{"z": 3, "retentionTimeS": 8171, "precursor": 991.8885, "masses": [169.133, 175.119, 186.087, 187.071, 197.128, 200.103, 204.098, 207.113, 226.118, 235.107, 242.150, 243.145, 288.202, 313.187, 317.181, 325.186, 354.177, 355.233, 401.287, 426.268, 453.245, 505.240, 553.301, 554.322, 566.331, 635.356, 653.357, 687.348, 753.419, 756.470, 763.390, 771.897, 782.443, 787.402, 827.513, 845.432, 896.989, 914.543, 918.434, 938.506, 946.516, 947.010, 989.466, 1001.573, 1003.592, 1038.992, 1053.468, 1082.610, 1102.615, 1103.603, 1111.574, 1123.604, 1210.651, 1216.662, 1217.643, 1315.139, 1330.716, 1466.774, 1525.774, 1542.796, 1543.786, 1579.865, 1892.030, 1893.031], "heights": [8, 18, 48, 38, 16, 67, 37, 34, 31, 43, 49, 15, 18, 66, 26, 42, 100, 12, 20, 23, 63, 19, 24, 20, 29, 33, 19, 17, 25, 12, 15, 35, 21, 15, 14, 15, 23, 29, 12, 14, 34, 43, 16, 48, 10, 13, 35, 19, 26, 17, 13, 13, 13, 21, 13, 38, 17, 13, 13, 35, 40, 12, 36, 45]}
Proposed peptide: AQIIQQAGNSVLAK[Carbamidomethyl]ANQVPQQVLSLLQG
P(correct): 30%
Precursor neutral mass: 2972.644 Da
Fragment ions:
ion	m/z
y2	204.098
y3	317.181
y10	1082.610
y23^2+	1210.651
b2	200.103
b3	313.187
b4	426.268
b5	554.322
b7	753.419
b17^2+	896.989
b18	1892.030
b18^2+	946.516
y2-18	186.087
y2-17	187.071
y21-17^2+	1102.615
QVP internal	325.186
PQQ internal	354.177
QII internal	355.233
QVPQ internal	453.245
PQQVL internal	566.331
PQQVLS internal	653.357
b18^2+ iso1	947.010
b18 iso1	1893.031

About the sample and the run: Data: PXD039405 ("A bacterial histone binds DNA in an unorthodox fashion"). Conditions of this sample: organism: Bdellovibrio bacteriovorus; material: cells; extract: whole cell extract; method: Q Exactive, HCD, 120 min gradient. The peptides result from digestion with trypsin. Fragmentation = HCD.